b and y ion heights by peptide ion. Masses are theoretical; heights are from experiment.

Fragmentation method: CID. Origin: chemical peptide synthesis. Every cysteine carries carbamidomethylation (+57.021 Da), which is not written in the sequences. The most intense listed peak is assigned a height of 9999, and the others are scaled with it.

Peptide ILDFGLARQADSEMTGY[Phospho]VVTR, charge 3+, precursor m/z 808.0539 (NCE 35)
276.167=700 [y2]
342.202=400 [b3]
359.170=200 [y5++]
375.235=500 [y3]
387.681=200 [y6++]
438.205=700 [y7++]
443.761=100 [b8++]
474.303=900 [y4]
489.271=200 [b4]
503.725=400 [y8++]
507.790=200 [b9++]
543.309=800 [b10++]
546.292=500 [b5]
568.246=200 [y9++]
600.822=1000 [b11++]
611.762=600 [y10++]
644.338=400 [b12++]
659.376=700 [b6]
669.276=600 [y11++]
708.859=1999 [b13++]
717.333=2500 [y5]
730.413=1000 [b7]
768.824=2300 [y13++]
774.355=9999 [y6]
824.904=1000 [b15++]
846.874=800 [y14++]
853.414=500 [b16++]
875.402=5097 [y7]
882.393=1100 [y15++]
886.515=500 [b8]
938.935=600 [y16++]
967.445=1800 [y17++]
974.929=800 [b17++]
1006.443=1500 [y8]
1014.573=500 [b9]
1024.463=1100 [b18++]
1040.980=1100 [y18++]
1073.998=1400 [b19++]
1085.610=800 [b10]
1098.493=3798 [y19++]
1124.521=1100 [b20++]
1135.485=200 [y9]
1155.035=300 [y20++]
1200.637=700 [b11]
1222.517=400 [y10]
1287.669=300 [b12]
1337.544=100 [y11]
1416.712=800 [b13]
1547.752=200 [b14]

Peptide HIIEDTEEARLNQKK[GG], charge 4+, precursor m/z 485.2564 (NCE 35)
251.150=300 [b2]
259.158=100 [y3++]
261.156=200 [y1]
355.179=800 [b6++]
364.234=500 [b3]
367.544=200 [y8+++]
389.251=100 [y2]
398.863=100 [b10+++]
410.558=3300 [y9+++]
419.701=300 [b7++]
444.241=1600 [y10+++]
450.772=300 [y6++]
474.572=400 [b12+++]
493.277=700 [b4]
550.812=9999 [y8++]
563.292=400 [y13+++]
597.791=400 [b10++]
600.987=200 [y14+++]
608.304=6498 [b5]
615.333=3200 [y9++]
631.352=200 [y4]
665.857=400 [y10++]
709.352=900 [b6]
711.355=400 [b12++]
723.371=400 [y11++]
787.892=100 [y12++]
838.394=300 [b7]
839.431=200 [b14++]

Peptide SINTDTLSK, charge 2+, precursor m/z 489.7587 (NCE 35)
201.123=2500 [b2]
234.145=300 [y2]
315.166=300 [b3]
389.701=400 [y7++]
416.214=200 [b4]
446.243=200 [y8++]
448.277=200 [y4]
531.241=100 [b5]
563.304=500 [y5]
664.351=1100 [y6]
745.373=100 [b7]
778.394=9999 [y7]

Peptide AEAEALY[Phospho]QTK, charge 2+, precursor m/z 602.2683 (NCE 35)
201.087=2500 [b2]
248.160=400 [y2]
272.124=2400 [b3]
376.219=900 [y3]
401.167=2800 [b4]
402.189=600 [y6++]
466.710=100 [y7++]
472.204=2099 [b5]
502.228=5200 [y8++]
566.750=200 [y9++]
585.288=4799 [b6]
619.249=8197 [y4]
732.333=6401 [y5]
803.370=9999 [y6]
828.318=1300 [b7]
932.412=2600 [y7]
956.376=800 [b8]
1003.450=5000 [y8]
1057.424=1700 [b9]

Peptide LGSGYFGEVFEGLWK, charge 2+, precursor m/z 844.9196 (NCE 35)
315.166=200 [b4]
333.192=1000 [y2]
446.276=200 [y3]
478.230=900 [b5]
503.298=1899 [y4]
504.263=400 [y8++]
606.308=200 [y10++]
625.298=900 [b6]
632.340=1500 [y5]
682.320=100 [b7]
687.840=200 [y11++]
716.351=200 [y12++]
759.867=800 [y13++]
779.409=4799 [y6]
788.378=700 [y14++]
811.362=700 [b8]
878.477=3300 [y7]
910.430=1100 [b9]
1007.520=1600 [y8]
1057.499=500 [b10]
1064.541=9999 [y9]
1186.542=1000 [b11]
1211.609=8598 [y10]
1243.563=300 [b12]
1356.647=900 [b13]
1374.673=900 [y11]
1431.694=600 [y12]
1518.726=100 [y13]
1542.726=600 [b14]

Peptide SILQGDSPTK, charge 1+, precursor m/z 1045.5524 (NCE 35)
314.207=200 [b3]
345.213=2800 [y3]
432.245=9999 [y4]
442.266=700 [b4]
499.287=400 [b5]
547.272=1500 [y5]
604.294=5097 [y6]
614.314=6899 [b6]
701.346=1700 [b7]
732.352=1700 [y7]
798.399=1000 [b8]
845.436=8598 [y8]
899.447=1700 [b9]
958.520=400 [y9]

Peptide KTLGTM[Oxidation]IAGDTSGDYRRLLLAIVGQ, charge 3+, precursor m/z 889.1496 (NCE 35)
303.166=139 [y3]
343.234=139 [b3]
381.215=139 [b7++]
400.255=278 [b4]
416.250=278 [y4]
487.287=278 [y5]
501.303=139 [b5]
502.758=139 [b10++]
553.282=417 [b11++]
569.875=278 [y10++]
596.798=278 [b12++]
600.372=278 [y6]
625.308=278 [b13++]
648.339=278 [b6]
651.406=9999 [y11++]
708.920=278 [y12++]
713.456=278 [y7]
737.430=417 [y13++]
761.423=695 [b7]
764.353=1111 [b15++]
780.946=4582 [y14++]
826.540=695 [y8]
831.470=5414 [y15++]
832.460=5278 [b8]
842.404=1389 [b16++]
917.495=1250 [y17++]
920.455=417 [b17++]
953.013=3610 [y18++]
976.997=695 [b18++]
982.641=555 [y9]
1004.508=1528 [b10]
1009.555=2639 [y19++]
1033.539=417 [b19++]
1083.073=1528 [y20++]
1090.081=695 [b20++]
1105.556=1250 [b11]
1125.599=3750 [b21++]
1133.597=1666 [y21++]
1138.742=972 [y10]
1162.107=4028 [y22++]
1182.141=555 [b22++]
1218.649=5000 [y23++]
1231.675=695 [b23++]
1260.186=7221 [b24++]
1269.173=4860 [y24++]
1301.805=555 [y11]
1364.636=1111 [b14]
1560.886=278 [y14]

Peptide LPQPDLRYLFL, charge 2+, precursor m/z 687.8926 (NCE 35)
211.144=100 [b2]
279.170=800 [y2]
339.203=500 [b3]
492.269=600 [b8++]
518.795=300 [y8++]
548.811=1000 [b9++]
551.282=900 [b5]
555.318=200 [y4]
582.824=400 [y9++]
622.345=1500 [b10++]
631.351=6098 [y10++]
664.366=400 [b6]
711.419=500 [y5]
820.468=400 [b7]
824.503=2600 [y6]
939.530=300 [y7]
983.531=400 [b8]
1036.583=9999 [y8]
1096.615=1300 [b9]
1164.641=1400 [y9]
1243.683=100 [b10]
1261.694=100 [y10]

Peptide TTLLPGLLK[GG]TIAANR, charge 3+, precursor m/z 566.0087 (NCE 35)
175.119=400 [y1]
203.103=800 [b2]
272.664=100 [y5++]
289.162=200 [y2]
316.187=1000 [b3]
360.199=1200 [y3]
429.271=1899 [b4]
431.236=4799 [y4]
444.257=500 [y7++]
500.799=600 [y8++]
526.324=500 [b5]
544.320=800 [y5]
557.341=300 [y9++]
576.853=200 [b10++]
585.851=200 [y10++]
633.395=500 [b11++]
634.378=9999 [y11++]
645.368=1000 [y6]
668.914=300 [b12++]
690.920=2500 [y12++]
696.429=700 [b7]
747.462=7699 [y13++]
797.986=400 [y14++]
809.513=500 [b8]